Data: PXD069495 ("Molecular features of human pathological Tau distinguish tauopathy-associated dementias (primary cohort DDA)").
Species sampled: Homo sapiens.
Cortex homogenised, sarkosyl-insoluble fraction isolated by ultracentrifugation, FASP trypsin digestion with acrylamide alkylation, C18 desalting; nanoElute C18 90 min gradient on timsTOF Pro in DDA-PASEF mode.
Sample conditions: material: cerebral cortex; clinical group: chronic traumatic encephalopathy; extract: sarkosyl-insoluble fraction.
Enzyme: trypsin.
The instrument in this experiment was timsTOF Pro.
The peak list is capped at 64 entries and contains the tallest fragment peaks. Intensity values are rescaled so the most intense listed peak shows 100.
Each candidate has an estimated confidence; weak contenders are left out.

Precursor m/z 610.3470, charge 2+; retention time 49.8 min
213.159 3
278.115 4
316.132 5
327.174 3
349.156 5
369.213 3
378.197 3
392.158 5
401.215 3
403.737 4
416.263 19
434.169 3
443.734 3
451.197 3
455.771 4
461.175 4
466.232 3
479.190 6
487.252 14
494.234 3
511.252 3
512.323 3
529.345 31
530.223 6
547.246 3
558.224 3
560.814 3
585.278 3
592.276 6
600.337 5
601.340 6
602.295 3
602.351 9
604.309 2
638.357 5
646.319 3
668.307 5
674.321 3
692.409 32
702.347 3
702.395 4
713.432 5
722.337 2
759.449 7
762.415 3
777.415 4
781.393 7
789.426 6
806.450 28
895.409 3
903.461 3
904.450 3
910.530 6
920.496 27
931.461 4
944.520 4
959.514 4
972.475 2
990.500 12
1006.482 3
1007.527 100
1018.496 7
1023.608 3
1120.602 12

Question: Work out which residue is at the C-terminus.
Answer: The residue is arginine (R).

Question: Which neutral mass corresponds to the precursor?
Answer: Neutral mass: 1218.679 Da; formula: (m/z − 1.00728) × 2.

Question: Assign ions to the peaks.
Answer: 213.159 = b2, 278.115 = internal-NY, 392.158 = internal-NNY, 403.737 = y6++, 416.263 = y3, 479.190 = internal-SNNY, 511.252 = b5-NH3, 512.323 = y4-NH3, 529.345 = y4, 560.814 = y9++, 601.340 = prec-H2O++, 674.321 = b6-NH3, 692.409 = y5, 789.426 = y6-NH3, 806.450 = y6, 903.461 = y7-NH3, 920.496 = y7, 990.500 = y8-NH3, 1007.527 = y8, 1120.602 = y9

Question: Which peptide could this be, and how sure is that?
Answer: VLSNNYLQIR - confident

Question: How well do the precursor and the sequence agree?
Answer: theoretical_mz=610.3433; error=+6.0 ppm.

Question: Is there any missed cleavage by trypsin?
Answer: None.

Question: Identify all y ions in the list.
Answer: y3, y4, y5, y6, y7, y8 and y9.

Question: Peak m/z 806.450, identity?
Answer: The ion y6 accounts for m/z 806.450: the last 6 residues (NYLQIR), charge 1+.